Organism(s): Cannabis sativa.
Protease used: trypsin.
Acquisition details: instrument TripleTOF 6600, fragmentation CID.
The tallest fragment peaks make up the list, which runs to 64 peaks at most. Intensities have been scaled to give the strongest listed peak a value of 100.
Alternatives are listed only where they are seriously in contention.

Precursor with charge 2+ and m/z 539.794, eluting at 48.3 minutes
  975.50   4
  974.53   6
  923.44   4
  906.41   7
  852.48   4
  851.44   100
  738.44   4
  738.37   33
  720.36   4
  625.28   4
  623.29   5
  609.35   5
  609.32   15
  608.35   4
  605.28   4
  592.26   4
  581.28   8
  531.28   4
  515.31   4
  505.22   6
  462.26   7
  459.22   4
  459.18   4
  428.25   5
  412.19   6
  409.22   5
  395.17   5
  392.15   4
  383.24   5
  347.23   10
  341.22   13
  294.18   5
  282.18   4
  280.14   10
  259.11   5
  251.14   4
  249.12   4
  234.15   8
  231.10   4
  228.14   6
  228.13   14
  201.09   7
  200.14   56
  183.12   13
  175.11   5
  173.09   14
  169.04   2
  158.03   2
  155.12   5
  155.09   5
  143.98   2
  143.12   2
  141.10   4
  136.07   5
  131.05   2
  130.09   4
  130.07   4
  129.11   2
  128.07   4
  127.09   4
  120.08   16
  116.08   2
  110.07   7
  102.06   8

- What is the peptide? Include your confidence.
  NLLEFDLSK
How sure: confident, 99%

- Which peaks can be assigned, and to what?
  y7 851.44, a2 200.14, y6 738.37, Imm-F 120.08, y5 609.32, b2 228.13, b3 341.22, y3 347.23, Imm-E 102.06, y2 234.15, y4 462.26, internal EFD 392.15, precursor-NH3^2 531.28, y6-H2O 720.36

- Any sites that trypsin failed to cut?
  No missed sites.

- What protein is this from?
  Leucine-rich repeat-containing N-terminal plant-type domain-containing protein (G4B88_012294, A0A7J6I653), residues 253 to 261; it is shared, with other genes numbering 9.